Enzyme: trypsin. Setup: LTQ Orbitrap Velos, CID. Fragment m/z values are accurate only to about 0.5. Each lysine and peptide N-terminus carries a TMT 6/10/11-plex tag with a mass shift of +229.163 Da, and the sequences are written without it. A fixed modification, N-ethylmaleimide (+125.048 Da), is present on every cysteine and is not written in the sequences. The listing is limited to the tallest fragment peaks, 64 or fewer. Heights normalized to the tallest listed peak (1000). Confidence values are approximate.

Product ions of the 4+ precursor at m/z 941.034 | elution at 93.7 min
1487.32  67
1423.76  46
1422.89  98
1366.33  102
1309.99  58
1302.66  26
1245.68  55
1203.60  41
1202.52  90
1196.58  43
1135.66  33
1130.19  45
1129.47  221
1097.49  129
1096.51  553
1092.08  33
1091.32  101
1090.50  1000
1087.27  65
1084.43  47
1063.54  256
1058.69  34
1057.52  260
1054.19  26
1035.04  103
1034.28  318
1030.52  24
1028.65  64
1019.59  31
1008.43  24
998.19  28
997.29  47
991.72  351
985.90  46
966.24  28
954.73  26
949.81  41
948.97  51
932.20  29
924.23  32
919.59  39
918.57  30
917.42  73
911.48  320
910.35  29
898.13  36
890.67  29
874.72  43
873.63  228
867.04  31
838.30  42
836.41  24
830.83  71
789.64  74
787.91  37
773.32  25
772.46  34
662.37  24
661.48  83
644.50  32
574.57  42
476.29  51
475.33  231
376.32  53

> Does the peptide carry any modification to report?
No modification to report.

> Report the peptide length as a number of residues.
Peptide length = 24 residues.

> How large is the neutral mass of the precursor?
3760.107 Da, from (m/z − 1.00728) × 4.

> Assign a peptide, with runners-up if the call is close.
{"ESLKELEEEEAEKEEQLLQQSVVK": "99%"}

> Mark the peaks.
376.32 [y1], 475.33 [y2], 476.29 [y2 iso1], 574.57 [y3], 661.48 [y4], 662.37 [y4 iso1], 772.46 [y5-NH3], 789.64 [y5], 873.63 [b11²⁺ or b16³⁺], 911.48 [b17³⁺], 917.42 [y6], 918.57 [y6 iso1], 991.72 [b19³⁺], 1030.52 [y7], 1034.28 [b20³⁺], 1063.54 [b21³⁺], 1090.50 [b22-H2O³⁺], 1096.51 [b22³⁺], 1245.68 [b15²⁺], 1309.99 [b16²⁺], 1366.33 [b17²⁺], 1422.89 [b18²⁺]